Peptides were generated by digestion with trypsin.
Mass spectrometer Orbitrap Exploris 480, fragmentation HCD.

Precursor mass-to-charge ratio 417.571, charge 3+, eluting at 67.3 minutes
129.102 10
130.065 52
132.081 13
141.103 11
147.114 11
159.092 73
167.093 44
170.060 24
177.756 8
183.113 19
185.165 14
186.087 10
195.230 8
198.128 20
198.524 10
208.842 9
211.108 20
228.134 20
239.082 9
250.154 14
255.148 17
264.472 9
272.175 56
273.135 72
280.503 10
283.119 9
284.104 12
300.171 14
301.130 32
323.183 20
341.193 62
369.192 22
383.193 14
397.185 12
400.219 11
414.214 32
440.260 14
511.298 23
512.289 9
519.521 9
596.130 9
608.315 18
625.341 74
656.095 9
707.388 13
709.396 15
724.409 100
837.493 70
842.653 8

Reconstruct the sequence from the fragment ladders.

The precursor has m/z 417.571 and charge 3+, which gives a neutral mass of 1249.691 Da.

Here is the y series, read from the C-terminus and starting from water plus a proton (19.018):
y1 147.114: +128.096 = K
y2 341.193: +194.079 = H(+57.02)
y3 440.260: +99.067 = V
y4 511.298: +71.038 = A
y5 625.341: +114.043 = N
y6 724.409: +99.068 = V
y7 837.493: +113.084 = L/I
From: last y ion; to: whole peptide (MH+); difference: 413.21 = unidentified residues

b fragments, read from the N-terminus, starting with one proton (1.007):
b2 228.134: +227.127 = a gap that may be A + R, or L/I + N, or Q + V (this step gives no order)
b3 414.214: +186.080 = W

Reading, N- to C-terminus: <gap 227.127>WLVNAVH(cam)K (unresolved stretches are given as masses). Leu and Ile weigh the same, so both are written L.

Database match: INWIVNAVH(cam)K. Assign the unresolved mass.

IN weighs 227.127, for the gap of 227.127.
Calculated mass 1249.693 Da; observed 1249.691 Da.

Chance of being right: 90%
Peak identities: y1-H2O 129.102; y1 147.114; imm(W) 159.092; internal-NA 186.087; b2-NH3 211.108; b2 228.134; internal-WI-CO 272.175; internal-NW-CO 273.135; internal-WI 300.171; internal-NW 301.130; y2-H2O 323.183; y2 341.193; b3-NH3 397.185; b3 414.214; y3 440.260; y4 511.298; y8++ 512.289; y5-NH3 608.315; y5 625.341; y6-NH3 707.388; y6 724.409; y7 837.493